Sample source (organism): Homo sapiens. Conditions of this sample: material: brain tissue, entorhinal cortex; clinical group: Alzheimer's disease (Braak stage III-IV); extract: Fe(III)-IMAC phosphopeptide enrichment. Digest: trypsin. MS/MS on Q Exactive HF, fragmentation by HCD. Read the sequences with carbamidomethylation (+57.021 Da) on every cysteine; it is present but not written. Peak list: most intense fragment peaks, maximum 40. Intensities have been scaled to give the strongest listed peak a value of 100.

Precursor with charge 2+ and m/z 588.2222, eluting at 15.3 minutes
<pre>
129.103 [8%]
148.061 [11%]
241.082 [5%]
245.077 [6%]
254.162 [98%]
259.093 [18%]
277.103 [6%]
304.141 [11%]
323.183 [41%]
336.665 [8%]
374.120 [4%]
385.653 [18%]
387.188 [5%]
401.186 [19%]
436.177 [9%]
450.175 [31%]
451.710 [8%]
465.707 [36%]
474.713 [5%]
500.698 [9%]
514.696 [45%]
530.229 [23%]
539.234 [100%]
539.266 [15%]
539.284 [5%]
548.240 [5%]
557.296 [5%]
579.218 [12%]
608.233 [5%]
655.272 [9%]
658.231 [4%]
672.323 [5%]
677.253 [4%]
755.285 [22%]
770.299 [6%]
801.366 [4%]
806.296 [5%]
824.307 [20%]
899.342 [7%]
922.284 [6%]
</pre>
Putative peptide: RPS(+79.97)PHDEEE (0.99)
Modifications: phosphorylation on S3; Theoretical neutral mass: 1174.4292 Da; Share of listed intensity explained: 82%; Backbone bonds with an ion: 7 of 8; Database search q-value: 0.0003; Protein: Microtubule-associated protein 2 (MAP2, P11137); Residues: 1322-1330; Taxon: Homo sapiens; Observed mass: 1174.430 Da; Specificity: one end was not made by the enzyme
Marked peaks:
- y1, 148.061
- internal DE, 245.077
- b2, 254.162
- y2-H2O, 259.093
- y2, 277.103
- b3-H3PO4, 323.183
- b6-H3PO4++, 336.665
- internal DEE, 374.120
- b6++, 385.653
- b7-H3PO4++, 401.186
- b7++, 450.175
- b8-H3PO4++, 465.707
- b8++, 514.696
- p-H3PO4++, 539.234
- b5-H3PO4, 557.296
- p-H2O++, 579.218
- internal PHDEE, 608.233
- b5, 655.272
- y5, 658.231
- b6-H3PO4, 672.323
- y6, 755.285
- b6, 770.299
- b7-H3PO4, 801.366
- y7-H3PO4, 824.307
- b7, 899.342
- y7, 922.284